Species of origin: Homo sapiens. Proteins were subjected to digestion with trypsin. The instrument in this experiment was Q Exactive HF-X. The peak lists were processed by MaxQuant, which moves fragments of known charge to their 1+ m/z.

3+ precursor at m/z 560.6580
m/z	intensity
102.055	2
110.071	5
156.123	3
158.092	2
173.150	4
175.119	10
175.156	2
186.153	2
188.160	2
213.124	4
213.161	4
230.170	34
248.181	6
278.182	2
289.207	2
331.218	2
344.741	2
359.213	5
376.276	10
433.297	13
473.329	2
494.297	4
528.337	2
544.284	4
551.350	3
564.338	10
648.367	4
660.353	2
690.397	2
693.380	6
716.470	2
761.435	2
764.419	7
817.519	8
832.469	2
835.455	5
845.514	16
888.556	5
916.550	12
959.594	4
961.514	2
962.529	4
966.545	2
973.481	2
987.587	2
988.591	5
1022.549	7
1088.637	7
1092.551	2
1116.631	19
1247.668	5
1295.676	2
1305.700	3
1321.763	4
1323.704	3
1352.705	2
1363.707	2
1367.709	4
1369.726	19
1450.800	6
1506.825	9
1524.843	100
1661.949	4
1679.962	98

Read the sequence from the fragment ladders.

Taking the precursor at m/z 560.6580 with its charge of 3+, we get a neutral mass of 1678.952 Da.

From a start of water plus a proton (19.018), the y ions read from the C-terminal end:
y1 376.276: +357.258 = K(+229.16)
y2 433.297: +57.021 = G
y3 564.338: +131.041 = M
y4 693.380: +129.042 = E
y5 764.419: +71.039 = A
y6 835.455: +71.036 = A
y8 1321.763: +486.308 = a gap consistent with E + K(+229.16)
Subtracting the last y ion from MH+: 358.20 = E with the terminal +229.16

b ions read from the N-terminal end; the starting point is a proton (1.007):
b1 359.213: +358.206 = E with the terminal +229.16
b2 716.470: +357.257 = K(+229.16)
b3 845.514: +129.044 = E
b4 916.550: +71.036 = A
b5 987.587: +71.037 = A
b6 1116.631: +129.044 = E
b7 1247.668: +131.037 = M
Step from the last b ion to MH+ less water: 414.28 = a gap consistent with G + K(+229.16)

With a calculated mass of 1678.953 Da, [TMT6plex]-EK[TMT6plex]EAAEMGK[TMT6plex] is the matched peptide.

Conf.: 99%
Interpreted peaks: 376.276 y1, 433.297 y2, 564.338 y3, 693.380 y4, 764.419 y5, 835.455 y6, 1321.763 y8, 359.213 b1, 716.470 b2, 845.514 b3, 916.550 b4, 987.587 b5, 494.297 b5++, 1116.631 b6, 1247.668 b7, 331.218 a1, 817.519 a3, 888.556 a4, 959.594 a5, 1088.637 a6, 1679.962 prec, 102.055 imm(E), 230.170 intact tag